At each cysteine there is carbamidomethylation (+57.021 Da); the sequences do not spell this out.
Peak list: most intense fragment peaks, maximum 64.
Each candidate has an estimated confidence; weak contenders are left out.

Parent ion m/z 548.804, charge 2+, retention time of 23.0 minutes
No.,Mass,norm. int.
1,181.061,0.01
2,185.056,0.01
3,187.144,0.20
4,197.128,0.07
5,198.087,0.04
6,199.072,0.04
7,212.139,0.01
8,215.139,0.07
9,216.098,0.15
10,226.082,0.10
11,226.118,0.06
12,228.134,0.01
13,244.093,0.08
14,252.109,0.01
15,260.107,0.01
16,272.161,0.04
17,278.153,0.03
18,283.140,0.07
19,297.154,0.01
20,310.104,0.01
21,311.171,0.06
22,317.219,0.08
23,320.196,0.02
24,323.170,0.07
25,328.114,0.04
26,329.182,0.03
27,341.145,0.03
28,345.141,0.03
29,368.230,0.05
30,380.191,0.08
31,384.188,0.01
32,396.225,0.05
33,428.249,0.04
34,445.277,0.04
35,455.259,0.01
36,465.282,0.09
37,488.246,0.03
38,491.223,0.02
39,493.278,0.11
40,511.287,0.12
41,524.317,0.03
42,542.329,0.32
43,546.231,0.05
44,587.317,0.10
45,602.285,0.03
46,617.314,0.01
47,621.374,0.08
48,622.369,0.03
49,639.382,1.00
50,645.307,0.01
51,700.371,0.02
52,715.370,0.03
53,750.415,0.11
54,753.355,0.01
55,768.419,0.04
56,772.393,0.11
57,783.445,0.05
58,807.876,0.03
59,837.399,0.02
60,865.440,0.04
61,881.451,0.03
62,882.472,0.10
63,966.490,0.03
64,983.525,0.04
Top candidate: LTNEPPQGIK
Certainty: almost certain
Runners-up: nothing close
Modified residues: none; Chemical formula: C48H81N13O16; Monoisotopic mass: 1095.5924 Da; Intensity explained: 72%; Bonds covered: 8 of 9; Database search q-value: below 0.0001; Protein match: Dynein heavy chain, cytoplasmic (LMXM_25_0980, E9AXH6); Species: Leishmania mexicana; Observed mass: 1095.593 Da
Peaks accounted for: 317.22 = y3+, 445.28 = y4+, 542.33 = y5+, 639.38 = y6+, 320.20 = y6++, 768.42 = y7+, 882.47 = y8+, 983.53 = y9+, 215.14 = b2+, 329.18 = b3+, 837.40 = b8+, 428.25 = y4-NH3+, 750.42 = y7-H2O+, 865.44 = y8-NH3+, 966.49 = y9-NH3+, 197.13 = b2-H2O+, 311.17 = b3-H2O+, 187.14 = a2+, 198.09 = int(TN-H2O), 216.10 = int(TN), 226.08 = int(NE-H2O), 226.12 = int(PQ), 244.09 = int(NE), 283.14 = int(PQG), 323.17 = int(PPQ), 341.15 = int(NEP), 345.14 = int(TNE), 380.19 = int(PPQG), 396.23 = int(PQGI), 493.28 = int(PPQGI)

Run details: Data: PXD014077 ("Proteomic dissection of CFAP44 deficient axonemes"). Sampled organism(s): Leishmania mexicana MHOM/GT/2001/U1103. Recorded for this sample: strain: MHOM/GT/2001/U1103 Cas9 T7; material: flagellar skeletons (axonemes) of promastigotes; genotype: parental (Cas9 T7); extract: detergent- and salt-insoluble flagellar skeleton fraction. Peptides were produced with trypsin as the protease. Acquired on Q Exactive with HCD.